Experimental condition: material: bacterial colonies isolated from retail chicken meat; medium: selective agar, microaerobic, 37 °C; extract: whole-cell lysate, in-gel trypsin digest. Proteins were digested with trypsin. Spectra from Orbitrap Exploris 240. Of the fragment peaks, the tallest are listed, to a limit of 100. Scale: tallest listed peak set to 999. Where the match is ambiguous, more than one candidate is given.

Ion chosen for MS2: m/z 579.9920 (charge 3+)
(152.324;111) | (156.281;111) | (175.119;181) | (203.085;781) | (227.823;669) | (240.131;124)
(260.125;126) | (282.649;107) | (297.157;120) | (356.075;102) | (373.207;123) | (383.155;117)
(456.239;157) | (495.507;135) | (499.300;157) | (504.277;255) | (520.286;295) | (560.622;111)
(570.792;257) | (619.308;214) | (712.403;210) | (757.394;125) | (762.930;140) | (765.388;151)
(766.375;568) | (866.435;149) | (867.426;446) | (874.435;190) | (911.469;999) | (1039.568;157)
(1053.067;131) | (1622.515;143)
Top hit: GGVTSALIKPGSGNPIGGR
Probability: 90%
Modifications: none | Theoretical neutral mass: 1736.9533 Da | Matched intensity: 36% | Cleavages seen: 7 of 18 | Measured neutral mass: 1736.954 Da
Marked peaks:
y1: 175.119
y5: 499.300
y8: 757.394
y10: 911.469
y10++: 456.239
y11: 1039.568
y11++: 520.286
y15++: 712.403
y16++: 762.930
b4-H2O: 297.157
int. TSA: 260.125
int. TSAL: 373.207